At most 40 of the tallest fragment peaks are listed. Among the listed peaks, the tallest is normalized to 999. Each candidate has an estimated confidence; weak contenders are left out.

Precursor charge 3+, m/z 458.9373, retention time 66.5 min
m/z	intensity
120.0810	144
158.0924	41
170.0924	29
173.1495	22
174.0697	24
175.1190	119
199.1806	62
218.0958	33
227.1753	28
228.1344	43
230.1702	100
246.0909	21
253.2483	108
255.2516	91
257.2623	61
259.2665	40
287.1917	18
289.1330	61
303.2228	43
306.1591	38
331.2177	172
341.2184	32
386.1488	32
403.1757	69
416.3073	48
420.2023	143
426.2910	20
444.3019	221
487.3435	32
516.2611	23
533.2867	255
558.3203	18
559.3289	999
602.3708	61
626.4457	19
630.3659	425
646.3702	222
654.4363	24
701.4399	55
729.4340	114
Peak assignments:
| m/z | ion |
|---|---|
| 175.12 | y1+ +R |
| 306.16 | y2+ +M |
| 420.20 | y3+ +N |
| 533.29 | y4+ +L |
| 646.37 | y5+ +L |
| 331.22 | b1+ +[TMT6plex]-T |
| 444.30 | b2+ +L |
| 559.33 | b3+ +D |
| 630.37 | b4+ +A |
| 729.43 | b5+ +V |
| 158.09 | y1-NH3+ |
| 289.13 | y2-NH3+ |
| 403.18 | y3-NH3+ |
| 516.26 | y4-NH3+ |
| 426.29 | b2-H2O+ |
| 303.22 | a1+ |
| 416.31 | a2+ |
| 602.37 | a4+ |
| 701.44 | a5+ |
| 199.18 | int LL-CO |
| 218.10 | int NM-CO |
| 227.18 | int LL |
| 228.13 | int LN |
| 246.09 | int NM |
| 341.22 | int LLN |
| 230.17 | whole tag |
Interpretation: [TMT6plex]-TLDAVLLNMR
Match probability: 99%
Mods: a TMT 6/10/11-plex tag on the N-terminus; Calculated mass: 1373.7904 Da; Error: -0.2 ppm; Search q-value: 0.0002; Residues whose order the peaks leave open: none

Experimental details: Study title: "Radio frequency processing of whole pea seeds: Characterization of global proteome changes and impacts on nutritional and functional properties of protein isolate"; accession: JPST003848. In terms of species, the sample is from Lathyrus oleraceus subsp. oleraceus. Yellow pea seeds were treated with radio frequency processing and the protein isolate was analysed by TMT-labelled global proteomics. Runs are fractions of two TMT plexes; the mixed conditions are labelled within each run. Conditions of this sample: material: seed protein isolate. Digestion protease: trypsin. Measured on Q Exactive.